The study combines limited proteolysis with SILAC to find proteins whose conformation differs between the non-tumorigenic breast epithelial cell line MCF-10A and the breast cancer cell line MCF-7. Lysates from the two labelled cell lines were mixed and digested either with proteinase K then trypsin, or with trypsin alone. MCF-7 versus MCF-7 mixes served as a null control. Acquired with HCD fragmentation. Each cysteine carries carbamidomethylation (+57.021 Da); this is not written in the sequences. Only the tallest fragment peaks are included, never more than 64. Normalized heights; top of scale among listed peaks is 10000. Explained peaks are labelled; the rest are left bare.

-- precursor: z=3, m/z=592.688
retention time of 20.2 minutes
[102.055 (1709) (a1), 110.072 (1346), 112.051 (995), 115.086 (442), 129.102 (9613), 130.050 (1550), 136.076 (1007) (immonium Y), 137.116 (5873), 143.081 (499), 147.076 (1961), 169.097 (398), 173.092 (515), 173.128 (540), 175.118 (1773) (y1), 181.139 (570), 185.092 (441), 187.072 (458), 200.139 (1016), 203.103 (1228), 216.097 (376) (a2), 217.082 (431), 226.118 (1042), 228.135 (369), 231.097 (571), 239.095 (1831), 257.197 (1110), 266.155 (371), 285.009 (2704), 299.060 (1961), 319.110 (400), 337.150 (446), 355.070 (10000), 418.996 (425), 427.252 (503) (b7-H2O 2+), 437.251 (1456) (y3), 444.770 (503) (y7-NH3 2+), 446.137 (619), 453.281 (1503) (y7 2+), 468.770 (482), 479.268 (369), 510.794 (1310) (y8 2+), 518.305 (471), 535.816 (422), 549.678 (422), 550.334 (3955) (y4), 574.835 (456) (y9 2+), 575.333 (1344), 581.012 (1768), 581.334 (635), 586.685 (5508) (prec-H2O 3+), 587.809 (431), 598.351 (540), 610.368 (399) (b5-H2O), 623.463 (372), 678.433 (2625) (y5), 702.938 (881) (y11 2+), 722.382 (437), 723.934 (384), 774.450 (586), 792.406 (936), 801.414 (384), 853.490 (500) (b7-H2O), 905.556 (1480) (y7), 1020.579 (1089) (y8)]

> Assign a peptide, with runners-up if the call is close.
1. ENKKKKN[+0.9840]NIKLYVR, probability 99%